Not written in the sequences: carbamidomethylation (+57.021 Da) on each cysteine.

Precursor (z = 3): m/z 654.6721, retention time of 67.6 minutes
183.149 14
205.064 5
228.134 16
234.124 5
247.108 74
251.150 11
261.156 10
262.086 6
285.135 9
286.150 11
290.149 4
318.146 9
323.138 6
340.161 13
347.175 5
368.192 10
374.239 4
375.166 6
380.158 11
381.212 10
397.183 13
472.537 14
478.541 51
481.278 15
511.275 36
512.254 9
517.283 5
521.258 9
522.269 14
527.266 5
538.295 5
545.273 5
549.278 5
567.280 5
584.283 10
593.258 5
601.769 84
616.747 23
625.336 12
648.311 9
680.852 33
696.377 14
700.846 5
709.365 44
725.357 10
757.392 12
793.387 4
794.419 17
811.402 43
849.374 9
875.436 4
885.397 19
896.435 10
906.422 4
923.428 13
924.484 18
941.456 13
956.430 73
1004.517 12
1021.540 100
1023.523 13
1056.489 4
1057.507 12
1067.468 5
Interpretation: GIGM[Oxidation]GLGPGGQPIDANHLNK (0.99)
Modified residues: oxidation on M4 | Molecular formula: C83H136N26O27S | Precursor mass error: +7.9 ppm | Taxon: Homo sapiens | Neutral mass: 1960.994 Da | Stretches of unproven order: G1-I2, G5-L6, P8-Q11, N16-H17, N19-K20
Fragment assignments:
205.064	int(GM[Oxidation])
228.134	b3
251.150	int(HL)
261.156	y2
262.086	int(GM[Oxidation]G)
318.146	int(IGM[Oxidation])
340.161	int(PGGQ)
347.175	a4
368.192	b5-CH4SO
374.239	y3
375.166	b4
481.278	b6-CH4SO
511.275	y9^2
517.283	a6
527.266	b6-H2O
538.295	b7-CH4SO
545.273	b6
584.283	b7-H2O
625.336	y5
648.311	int(PIDANH)
680.852	y13^2
696.377	y6
700.846	y14-NH3^2
709.365	y14^2
757.392	y15-NH3^2
793.387	y7-H2O
794.419	y16^2
811.402	y7
896.435	y18^2
923.428	b11-H2O
924.484	y8
941.456	b11
1004.517	y9-NH3
1021.540	y9

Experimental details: Sample species: Homo sapiens. Sample details: run type: fraction series; material: cell lysate tryptic digest; method: 2D SCX-RP UHPLC-MS/MS, long gradients; fraction: SCX 100 mM salt step. Fragmentation mode: HCD.